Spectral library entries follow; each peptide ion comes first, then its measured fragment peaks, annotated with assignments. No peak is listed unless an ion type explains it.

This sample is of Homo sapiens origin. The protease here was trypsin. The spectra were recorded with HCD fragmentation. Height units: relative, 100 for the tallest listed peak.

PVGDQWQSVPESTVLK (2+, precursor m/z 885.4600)
(101.071,19.0%) "immonium Q"
(129.103,6.0%) "y1-H2O"
(147.112,23.3%) "y1"
(169.133,28.2%) "a2"
(197.128,20.2%) "b2"
(227.103,4.7%) "int PE"
(260.196,9.6%) "y2"
(369.174,31.0%) "b4"
(487.191,6.3%) "int GDQW"
(497.234,10.4%) "b5"
(547.347,7.0%) "y5"
(655.313,10.4%) "a6"
(683.314,8.1%) "b6"
(773.440,100.0%) "y7"
(872.500,16.2%) "y8"
(876.462,11.8%) "parent-H2O++"
(876.933,26.8%) "parent-NH3++"
(959.530,28.9%) "y9"
(979.452,27.4%) "b9-H2O"
(997.468,31.4%) "b9"
(1087.592,18.7%) "y10"
(1088.595,20.6%) "y10 13C"
(1273.678,10.5%) "y11"
ID confidence: 99%

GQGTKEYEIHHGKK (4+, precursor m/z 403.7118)
(102.056,8.9%) "immonium E"
(110.072,28.9%) "immonium H"
(129.102,100.0%) "y1-H2O"
(130.086,17.5%) "y1-NH3"
(136.076,13.3%) "immonium Y"
(147.113,18.5%) "y1"
(169.061,21.0%) "b2-NH3"
(186.087,15.5%) "b2"
(235.148,7.5%) "y4++"
(303.677,8.7%) "y5++"
(323.184,6.8%) "int HGK"
(360.220,8.1%) "y6++"
(469.287,12.9%) "y4"
(476.252,27.2%) "y12+++"
(506.272,8.4%) "y8++"
(561.787,8.2%) "y9-H2O++"
(570.794,7.3%) "y9++"
ID confidence: 99%